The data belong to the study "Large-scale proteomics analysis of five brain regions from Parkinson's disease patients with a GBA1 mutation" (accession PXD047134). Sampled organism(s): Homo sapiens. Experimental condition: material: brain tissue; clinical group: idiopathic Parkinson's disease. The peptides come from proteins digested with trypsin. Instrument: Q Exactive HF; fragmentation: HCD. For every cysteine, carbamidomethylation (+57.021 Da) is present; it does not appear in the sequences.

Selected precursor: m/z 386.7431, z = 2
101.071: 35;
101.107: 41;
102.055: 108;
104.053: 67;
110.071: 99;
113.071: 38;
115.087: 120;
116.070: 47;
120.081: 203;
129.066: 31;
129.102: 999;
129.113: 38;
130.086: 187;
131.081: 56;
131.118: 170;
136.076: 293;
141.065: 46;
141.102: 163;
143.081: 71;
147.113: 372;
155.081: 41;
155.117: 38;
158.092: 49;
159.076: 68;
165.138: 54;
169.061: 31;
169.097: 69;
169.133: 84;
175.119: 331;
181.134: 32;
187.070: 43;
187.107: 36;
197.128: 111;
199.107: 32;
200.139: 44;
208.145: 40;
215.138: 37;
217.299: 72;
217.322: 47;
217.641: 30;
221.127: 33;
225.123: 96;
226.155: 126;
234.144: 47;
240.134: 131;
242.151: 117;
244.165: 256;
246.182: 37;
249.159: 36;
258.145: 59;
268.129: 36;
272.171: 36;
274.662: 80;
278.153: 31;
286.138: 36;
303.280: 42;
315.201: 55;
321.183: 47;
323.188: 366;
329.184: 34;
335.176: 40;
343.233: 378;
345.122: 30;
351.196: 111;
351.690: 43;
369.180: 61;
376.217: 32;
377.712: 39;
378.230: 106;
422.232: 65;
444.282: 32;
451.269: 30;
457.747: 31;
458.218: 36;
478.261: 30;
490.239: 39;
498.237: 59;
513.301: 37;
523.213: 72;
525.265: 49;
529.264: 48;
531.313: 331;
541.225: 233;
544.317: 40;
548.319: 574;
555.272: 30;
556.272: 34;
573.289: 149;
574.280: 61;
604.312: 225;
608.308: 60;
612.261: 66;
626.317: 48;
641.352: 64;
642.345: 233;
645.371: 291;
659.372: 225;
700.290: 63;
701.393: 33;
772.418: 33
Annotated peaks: y1+ = 175.119, b3+ = 258.145, b4+ = 329.184, y1-NH3+ = 158.092, b3-H2O+ = 240.134, b5-H2O++ = 234.144, prec-NH3++ = 378.230, imm(R) = 129.113
Putative peptide: TVGARLR [likely]
Probably mixed in: IQSTPVK (2+), giving y1+ = 147.113, b2+ = 242.151, y2+ = 246.182, y3+ = 343.233, y4+ = 444.282, y5+ = 531.313, y6+ = 659.372